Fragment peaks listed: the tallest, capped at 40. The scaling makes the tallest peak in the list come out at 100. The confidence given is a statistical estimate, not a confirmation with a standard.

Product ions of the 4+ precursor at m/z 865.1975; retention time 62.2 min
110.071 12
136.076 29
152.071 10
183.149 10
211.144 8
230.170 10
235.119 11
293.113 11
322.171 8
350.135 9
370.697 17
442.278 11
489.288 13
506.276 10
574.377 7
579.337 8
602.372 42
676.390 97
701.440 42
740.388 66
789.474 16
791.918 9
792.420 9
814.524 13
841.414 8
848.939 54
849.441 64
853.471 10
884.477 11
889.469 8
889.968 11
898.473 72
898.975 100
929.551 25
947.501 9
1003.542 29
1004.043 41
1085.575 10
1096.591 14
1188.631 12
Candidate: (tmt)-TTGIVLDSGDGVTHNVPIYEGYALPHAIM(diox)R, probability 0.35
Neutral mass: 3456.761 Da
Ion assignments:
ion	m/z
immonium H	110.071
immonium Y	136.076
whole tag	230.170
YEG internal	350.135
b3	489.288
a4	574.377
b4	602.372
b5	701.440
b14 2+	791.918
b14 2+ M+1	792.420
b6	814.524
b15 2+	848.939
b15 2+ M+1	849.441
b16-H2O 2+	889.469
b16-NH3 2+	889.968
b16 2+	898.473
b16 2+ M+1	898.975
b7	929.551
b18 2+	1003.542
b18 2+ M+1	1004.043
b10	1188.631

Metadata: The material is from Mus musculus. Sample conditions: strain: C57BL/6J; material: quadriceps muscle; extract: TiO2 phosphopeptide enrichment (acetyl-lysine flow-through); sex: male; mixed groups: young, aged, aged + Corylin, pooled reference. Enzymatic digestion was performed using trypsin. The peptides were measured on Orbitrap Fusion Lumos.